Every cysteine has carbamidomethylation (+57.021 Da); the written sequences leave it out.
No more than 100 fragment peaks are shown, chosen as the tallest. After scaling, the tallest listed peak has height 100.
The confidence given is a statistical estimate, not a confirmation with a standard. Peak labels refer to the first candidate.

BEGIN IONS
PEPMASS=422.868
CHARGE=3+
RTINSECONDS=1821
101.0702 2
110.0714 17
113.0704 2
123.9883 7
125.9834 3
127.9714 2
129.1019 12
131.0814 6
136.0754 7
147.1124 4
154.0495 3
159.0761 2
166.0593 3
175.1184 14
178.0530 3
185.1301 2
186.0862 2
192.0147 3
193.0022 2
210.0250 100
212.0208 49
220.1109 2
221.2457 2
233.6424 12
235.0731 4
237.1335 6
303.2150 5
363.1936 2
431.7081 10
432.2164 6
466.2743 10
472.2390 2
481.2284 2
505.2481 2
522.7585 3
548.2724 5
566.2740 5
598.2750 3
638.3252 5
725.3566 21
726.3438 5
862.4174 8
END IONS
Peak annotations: 175.12: y1, 303.22: y2, 466.27: y3, 233.64: y3++, 638.33: y5, 725.36: y6, 862.42: y7, 431.71: y7++, 598.28: y10++, 159.08: b2, 472.24: y8-H2O++, 131.08: a2, 110.07: H immonium, 136.08: Y immonium
First choice: ASM(+15.99)VHSGDYKR
Conf.: confident, 99%
Close rivals: -
Cleavages seen: 8 of 10; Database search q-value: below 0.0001; Organism: Streptococcus pneumoniae; Neutral mass: 1265.582 Da; Residues the ladder does not order: M3-V4, G7-D8

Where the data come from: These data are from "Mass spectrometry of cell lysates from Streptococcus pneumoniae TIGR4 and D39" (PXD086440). Organisms in this study: Streptococcus pneumoniae TIGR4 and Streptococcus pneumoniae D39. Enzymatic digestion was performed using trypsin. The spectra were recorded on Q Exactive HF.